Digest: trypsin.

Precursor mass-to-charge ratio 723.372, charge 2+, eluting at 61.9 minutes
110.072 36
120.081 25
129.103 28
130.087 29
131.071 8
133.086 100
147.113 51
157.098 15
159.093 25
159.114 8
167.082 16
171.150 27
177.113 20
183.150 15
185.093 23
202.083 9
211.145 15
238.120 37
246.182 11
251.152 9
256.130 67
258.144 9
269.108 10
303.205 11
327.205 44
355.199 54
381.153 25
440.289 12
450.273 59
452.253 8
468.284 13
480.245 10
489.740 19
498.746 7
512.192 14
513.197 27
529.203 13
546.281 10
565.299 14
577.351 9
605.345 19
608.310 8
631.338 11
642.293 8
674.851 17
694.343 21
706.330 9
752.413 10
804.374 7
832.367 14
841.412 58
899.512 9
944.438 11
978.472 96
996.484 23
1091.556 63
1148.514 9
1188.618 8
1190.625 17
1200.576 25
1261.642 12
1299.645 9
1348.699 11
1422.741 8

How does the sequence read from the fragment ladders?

The 2+ precursor ion, m/z 723.372, has neutral mass 1444.729 Da.

In the y series, reading runs from the C-terminus and begins at water plus a proton (19.018):
y1 147.113: +128.095 = K
y2 246.182: +99.069 = V
y3 303.205: +57.023 = G
y4 450.273: +147.068 = F
y5 565.299: +115.026 = D
y6 694.343: +129.044 = E
y7 841.412: +147.069 = F
y8 978.472: +137.060 = H
y9 1091.556: +113.084 = L/I
y10 1190.625: +99.069 = V
y12 1348.699: +158.074 = possibly A + S, or G + T (order not shown)
Last y ion to whole peptide (MH+): 97.04 = P

Here is the b series, read from the N-terminus and starting from a proton (1.007):
b2 185.093: +184.086 = possibly P + S (order not shown)
b3 256.130: +71.037 = A
b4 355.199: +99.069 = V
b5 468.284: +113.085 = L/I
b6 605.345: +137.061 = H
b7 752.413: +147.068 = F
b9 996.484: +244.071 = possibly D + E, or M(+15.99) + P (order not shown)
b11 1200.576: +204.092 = possibly F + G (order not shown)
b12 1299.645: +99.069 = V
Subtracting water and the last b ion from MH+: 128.08 = K

Across the two ladders, b 185.093 to the complement of y 1348.699: 87.05 = S

Record: peptide PSAVLHFEDFGVK, matched; mass 1444.735 Da, calculated. Telling L from I takes more than these masses.

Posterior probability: 0.99
Annotated peaks: 110.07 = H immonium, 120.08 = F immonium, 129.10 = y1-H2O, 130.09 = y1-NH3, 147.11 = y1, 157.10 = a2, 167.08 = b2-H2O, 185.09 = b2, 238.12 = b3-H2O, 246.18 = y2, 251.15 = internal LH, 256.13 = b3, 258.14 = internal SAV, 303.21 = y3, 327.21 = a4, 355.20 = b4, 440.29 = a5, 450.27 = y4, 468.28 = b5, 489.74 = y8^2, 498.75 = b9^2, 529.20 = internal HFED, 546.28 = y9^2, 565.30 = y5, 577.35 = a6, 605.35 = b6, 631.34 = y11^2, 674.85 = y12^2, 694.34 = y6, 752.41 = b7, 841.41 = y7, 978.47 = y8, 996.48 = b9, 1091.56 = y9, 1190.63 = y10, 1200.58 = b11, 1299.65 = b12, 1348.70 = y12